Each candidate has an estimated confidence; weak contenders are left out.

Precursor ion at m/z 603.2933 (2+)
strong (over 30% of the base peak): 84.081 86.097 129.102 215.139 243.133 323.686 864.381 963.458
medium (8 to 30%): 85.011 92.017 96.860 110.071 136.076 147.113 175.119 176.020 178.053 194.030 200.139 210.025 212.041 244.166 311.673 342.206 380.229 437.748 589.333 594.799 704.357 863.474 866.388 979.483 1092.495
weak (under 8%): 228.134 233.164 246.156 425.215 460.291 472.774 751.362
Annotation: immonium L/I at 86.10, y1 at 175.12, a2 at 215.14, b2 at 243.13, y2 at 246.16, b3 at 342.21, y4 at 460.29, y5 at 589.33, y6 at 704.36, y7 at 864.38, y8 at 963.46, y9 at 1092.50
Top hit: IEVC[Carbamidomethyl]DETLAR, probability 99%
Chemical formula: C49H84N14O19S
Precursor mass error: -3.1 ppm
Intensity explained: 45%
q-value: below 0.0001
Species: Pseudomonas aeruginosa
Order not shown by the fragments: T7-L8

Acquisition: The biological material was derived from Pseudomonas aeruginosa PAO1. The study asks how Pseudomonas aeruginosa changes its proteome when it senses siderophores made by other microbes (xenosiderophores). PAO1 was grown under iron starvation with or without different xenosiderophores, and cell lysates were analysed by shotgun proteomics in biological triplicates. The sample: strain: PAO1; material: cell lysate; medium: iron-starvation medium. Proteins were proteolysed with trypsin. Source instrument: Q Exactive.